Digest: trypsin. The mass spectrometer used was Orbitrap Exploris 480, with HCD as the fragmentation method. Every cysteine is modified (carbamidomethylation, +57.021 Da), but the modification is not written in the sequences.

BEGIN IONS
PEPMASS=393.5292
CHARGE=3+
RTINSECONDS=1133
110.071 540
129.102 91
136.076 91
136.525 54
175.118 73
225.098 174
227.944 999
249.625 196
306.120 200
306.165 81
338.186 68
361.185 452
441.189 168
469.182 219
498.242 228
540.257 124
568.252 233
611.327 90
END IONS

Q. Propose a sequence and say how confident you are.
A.
1. [Gln->pyro-Glu]-QGHYVIHGER - high, 99%

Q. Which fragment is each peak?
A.
imm(H) 110.071
y_3 361.185
b_5 568.252
y_4 498.242
b_4 469.182
b_3 306.120
y_4 2+ 249.625
a_4 441.189
a_5 540.257
imm(Y) 136.076
y_5 611.327
y_5 2+ 306.165
y_1 175.118

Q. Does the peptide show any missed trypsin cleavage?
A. No, none.

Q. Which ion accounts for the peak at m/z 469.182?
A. The ion b_4 accounts for m/z 469.182: the first 4 residues (QGHY), charge 1+.

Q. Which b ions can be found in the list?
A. b3, b4 and b5.